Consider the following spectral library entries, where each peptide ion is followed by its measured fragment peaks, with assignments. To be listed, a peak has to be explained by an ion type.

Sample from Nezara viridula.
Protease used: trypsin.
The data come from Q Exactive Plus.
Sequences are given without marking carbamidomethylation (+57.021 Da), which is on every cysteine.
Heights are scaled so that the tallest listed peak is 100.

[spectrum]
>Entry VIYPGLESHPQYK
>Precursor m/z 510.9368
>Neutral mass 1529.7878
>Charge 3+
mass/charge|Intensity|annotation
110.071|6|Imm-H
129.102|13|y1-H2O+
130.086|6|y1-NH3+
136.075|72|Imm-Y
147.113|11|y1+
155.081|18|internal-PG
185.165|100|a2+
213.159|46|b2+
226.118|6|internal-PQ
233.128|11|internal-YP-CO
261.123|6|internal-YP
268.166|9|internal-PGL
310.176|17|y2+
318.144|5|internal-YPG
385.863|12|y10+++
389.182|5|internal-PQY
431.231|5|internal-IYPG
440.220|4|y11+++
484.239|4|internal-PGLES
501.257|7|y8++
501.757|7|y8++ isotope
529.766|13|y9++
535.286|49|y4+
569.285|6|y10-H2O++
578.292|90|y10++
621.298|15|internal-PGLESH
650.818|4|y11-H2O++
659.824|28|y11++
672.346|5|y5+
759.381|16|y6+
888.419|16|y7+
1001.495|7|y8+
1058.525|22|y9+
1155.576|7|y10+
How sure: fairly confident
Also possible: VLYPGLESHPQYK (doubtful)